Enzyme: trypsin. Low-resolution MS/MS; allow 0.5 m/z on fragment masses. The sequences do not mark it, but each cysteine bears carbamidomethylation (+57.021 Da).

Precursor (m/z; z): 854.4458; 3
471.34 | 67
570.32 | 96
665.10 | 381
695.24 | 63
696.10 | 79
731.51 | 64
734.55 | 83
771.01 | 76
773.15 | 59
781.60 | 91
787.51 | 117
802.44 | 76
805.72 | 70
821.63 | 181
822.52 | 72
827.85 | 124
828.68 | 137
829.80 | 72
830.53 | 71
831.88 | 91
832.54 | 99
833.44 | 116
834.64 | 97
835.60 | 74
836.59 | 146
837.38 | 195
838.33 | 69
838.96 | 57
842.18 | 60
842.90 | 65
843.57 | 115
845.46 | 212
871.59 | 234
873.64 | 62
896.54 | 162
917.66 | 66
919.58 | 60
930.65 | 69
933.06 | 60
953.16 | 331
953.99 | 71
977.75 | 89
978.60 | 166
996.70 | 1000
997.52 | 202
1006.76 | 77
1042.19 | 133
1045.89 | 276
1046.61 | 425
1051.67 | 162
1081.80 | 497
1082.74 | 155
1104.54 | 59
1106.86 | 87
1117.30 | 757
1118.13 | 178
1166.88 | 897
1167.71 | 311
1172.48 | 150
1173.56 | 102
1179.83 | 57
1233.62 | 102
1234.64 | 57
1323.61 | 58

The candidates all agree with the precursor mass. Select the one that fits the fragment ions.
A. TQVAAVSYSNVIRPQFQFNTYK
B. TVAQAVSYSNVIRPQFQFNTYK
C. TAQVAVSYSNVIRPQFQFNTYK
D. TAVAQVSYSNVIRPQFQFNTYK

Answer: A
Matched b and y ions per candidate: 15 for A, 13 for B, 13 for C and 12 for D.

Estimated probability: 99%
Fragment annotation: 996.70 [y16 2+]; 1166.88 [y20 2+]; 1117.30 [y19 2+]; 1081.80 [y18 2+]; 665.10 [y10 2+ or y16 3+]; 953.16 [y15 2+]; 1045.89 [y17 2+]; 871.59 [y14 2+]; 1172.48 [y9]; 827.85 [y13 2+]; 1173.56 [y9 isotope]; 1233.62 [b12]; 570.32 [b6]; 771.01 [y12 2+]; 802.44 [b8-H2O]; 471.34 [b5]; 1234.64 [b12 isotope]